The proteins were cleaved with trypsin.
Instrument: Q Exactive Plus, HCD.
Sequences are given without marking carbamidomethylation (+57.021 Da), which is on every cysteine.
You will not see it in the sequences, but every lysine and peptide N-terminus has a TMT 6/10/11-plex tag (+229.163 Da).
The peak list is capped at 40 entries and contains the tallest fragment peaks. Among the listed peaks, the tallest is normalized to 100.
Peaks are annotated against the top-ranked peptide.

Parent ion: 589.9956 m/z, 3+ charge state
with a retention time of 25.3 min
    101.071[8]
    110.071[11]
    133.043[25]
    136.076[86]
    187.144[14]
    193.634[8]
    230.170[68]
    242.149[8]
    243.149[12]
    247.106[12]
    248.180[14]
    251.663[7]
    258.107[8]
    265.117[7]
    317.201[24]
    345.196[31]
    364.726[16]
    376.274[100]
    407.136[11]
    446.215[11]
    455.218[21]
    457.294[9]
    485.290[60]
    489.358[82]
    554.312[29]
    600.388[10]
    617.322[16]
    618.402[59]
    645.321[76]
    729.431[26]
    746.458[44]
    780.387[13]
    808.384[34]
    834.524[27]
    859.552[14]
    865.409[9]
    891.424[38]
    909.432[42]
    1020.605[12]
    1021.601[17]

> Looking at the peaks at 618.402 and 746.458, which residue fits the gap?
A residue mass of 128.059, that of glutamine (Q), matches the observed gap of 128.056.

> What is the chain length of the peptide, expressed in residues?
11 amino acid residues.

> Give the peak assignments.
376.274  y1
489.358  y2
618.402  y3
746.458  y4
317.201  b1
485.290  b3
645.321  b4
808.384  b5
909.432  b6
600.388  y3-18
729.431  y4-17
364.726  y4-18(2+)
891.424  b6-18
457.294  a3
617.322  a4
780.387  a5
242.149  internal LQ
247.106  internal YT-18
258.107  internal QE
265.117  internal YT
101.071  Q immonium
133.043  C(cam) immonium
136.076  Y immonium
230.170  whole tag

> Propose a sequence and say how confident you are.
SPACYTLQELK
Probability: 99%
Alternative assignments: none

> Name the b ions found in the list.
b1, b3, b4, b5 and b6.

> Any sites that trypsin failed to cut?
Zero.